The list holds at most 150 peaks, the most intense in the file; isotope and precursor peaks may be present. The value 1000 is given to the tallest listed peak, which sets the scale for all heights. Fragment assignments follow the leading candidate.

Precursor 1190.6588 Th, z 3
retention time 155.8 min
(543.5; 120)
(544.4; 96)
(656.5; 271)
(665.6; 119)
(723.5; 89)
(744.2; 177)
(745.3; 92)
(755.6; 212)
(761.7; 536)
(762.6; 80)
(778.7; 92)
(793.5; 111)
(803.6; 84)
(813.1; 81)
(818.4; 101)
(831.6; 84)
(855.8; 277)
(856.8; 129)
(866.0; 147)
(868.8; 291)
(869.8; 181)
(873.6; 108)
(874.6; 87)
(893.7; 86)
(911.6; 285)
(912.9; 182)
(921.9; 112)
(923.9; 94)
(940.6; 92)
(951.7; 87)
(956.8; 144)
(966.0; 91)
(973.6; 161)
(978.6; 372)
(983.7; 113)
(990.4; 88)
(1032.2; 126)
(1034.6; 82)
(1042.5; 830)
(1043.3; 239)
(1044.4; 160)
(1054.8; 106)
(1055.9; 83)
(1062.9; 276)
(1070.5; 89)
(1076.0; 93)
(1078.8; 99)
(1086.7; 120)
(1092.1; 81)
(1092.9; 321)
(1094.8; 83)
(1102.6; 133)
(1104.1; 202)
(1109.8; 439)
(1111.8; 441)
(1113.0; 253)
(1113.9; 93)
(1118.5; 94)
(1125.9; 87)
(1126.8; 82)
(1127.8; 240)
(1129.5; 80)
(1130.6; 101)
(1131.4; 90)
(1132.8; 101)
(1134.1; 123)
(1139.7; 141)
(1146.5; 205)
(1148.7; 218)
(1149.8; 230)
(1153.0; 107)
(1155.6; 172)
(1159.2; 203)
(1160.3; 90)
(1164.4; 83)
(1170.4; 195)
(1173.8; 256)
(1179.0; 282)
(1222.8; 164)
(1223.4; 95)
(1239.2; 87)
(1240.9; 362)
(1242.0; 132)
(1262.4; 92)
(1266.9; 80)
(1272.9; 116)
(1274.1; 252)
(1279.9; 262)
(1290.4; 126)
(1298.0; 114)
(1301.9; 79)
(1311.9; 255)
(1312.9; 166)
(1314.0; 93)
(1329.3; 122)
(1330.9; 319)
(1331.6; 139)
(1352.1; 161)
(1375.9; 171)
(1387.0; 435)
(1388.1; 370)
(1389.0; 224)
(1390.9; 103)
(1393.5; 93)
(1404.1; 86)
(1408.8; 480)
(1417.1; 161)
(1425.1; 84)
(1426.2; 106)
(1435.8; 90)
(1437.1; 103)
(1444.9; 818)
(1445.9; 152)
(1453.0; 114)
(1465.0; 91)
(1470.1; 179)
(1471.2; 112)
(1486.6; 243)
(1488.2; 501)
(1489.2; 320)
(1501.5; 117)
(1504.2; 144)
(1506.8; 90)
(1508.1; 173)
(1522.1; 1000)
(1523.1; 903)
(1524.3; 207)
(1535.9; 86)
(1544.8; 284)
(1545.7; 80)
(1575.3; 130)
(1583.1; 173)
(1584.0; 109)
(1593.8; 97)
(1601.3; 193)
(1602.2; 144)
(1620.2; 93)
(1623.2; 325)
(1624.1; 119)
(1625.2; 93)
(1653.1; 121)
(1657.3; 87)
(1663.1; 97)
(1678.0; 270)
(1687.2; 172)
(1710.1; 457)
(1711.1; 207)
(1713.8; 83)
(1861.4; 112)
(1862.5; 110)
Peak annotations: y5 = 543.5 | y6 = 656.5 | b7-H2O = 665.6 | y7 = 755.6 | y15^2 = 761.7 | b8-H2O = 778.7 | y17^2 = 855.8 | y8 = 868.8 | y8 isotope = 869.8 | b9 = 911.6 | y9 = 983.7 | y20^2 = 1042.5 | y10 = 1054.8 | y10 isotope = 1055.9 | y21^2 = 1092.9 | b11-NH3 = 1109.8 | y11 = 1111.8 | b21^2 = 1130.6 | y23^2 or y12-H2O = 1222.8 | y12 = 1240.9 | y12 isotope = 1242.0 | y13 = 1311.9 | y13 isotope = 1312.9 | b26^2 = 1352.1 | b13 = 1387.0 | y14 = 1425.1 | b14 = 1488.2 | b14 isotope = 1489.2 | y15 = 1522.1 | y15 isotope = 1523.1 | y29^2 = 1544.8 | b30^2 = 1583.1 | y30^2 = 1601.3 | y16 = 1623.2 | y16 isotope = 1624.1 | y17 = 1710.1 | y17 isotope = 1711.1 | b17 = 1861.4 | b17 isotope = 1862.5
Best match: AKGLLSIIDNTFLTPYLSTPLAEGADIVLHSATK, probability 99%
Modified residues: none
Formula: C163H265N39O50
Precursor error: +4.3 ppm
Matched intensity: 41%
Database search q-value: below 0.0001
Source protein: homocysteine desulfhydrase (NWMN_0351, A0A0H3KEB2)
Protein positions: 160-193
Organism: Staphylococcus aureus
Precursor neutral mass: 3568.955 Da
Residues the ladder does not order: A1-L4, S6-D9, N10-L13, P15-L17, S31-K34

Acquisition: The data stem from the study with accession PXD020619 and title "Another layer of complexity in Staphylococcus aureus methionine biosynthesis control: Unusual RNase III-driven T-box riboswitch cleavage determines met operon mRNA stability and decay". The sample derives from Staphylococcus aureus subsp. aureus str. Newman. Glass-bead lysis, TCEP reduction, iodoacetamide alkylation, tryptic in-solution digest, C18 ZipTip desalting; nanoLC (20 cm C18, 180 min acetonitrile gradient) on Orbitrap Elite/Velos Pro, full scan at 60,000 resolution, top-20 CID MS/MS in ion trap. Sample conditions: strain: Newman; material: cells; medium: chemically defined medium without methionine; treatment: methionine addition after methionine deprivation; dose: 10 mM methionine; time: 60 min after methionine addition; method: Orbitrap Elite, label-free. Proteins were digested with trypsin. MS2 fragmentation method: CID. Low-resolution MS/MS; allow 0.5 m/z on fragment masses.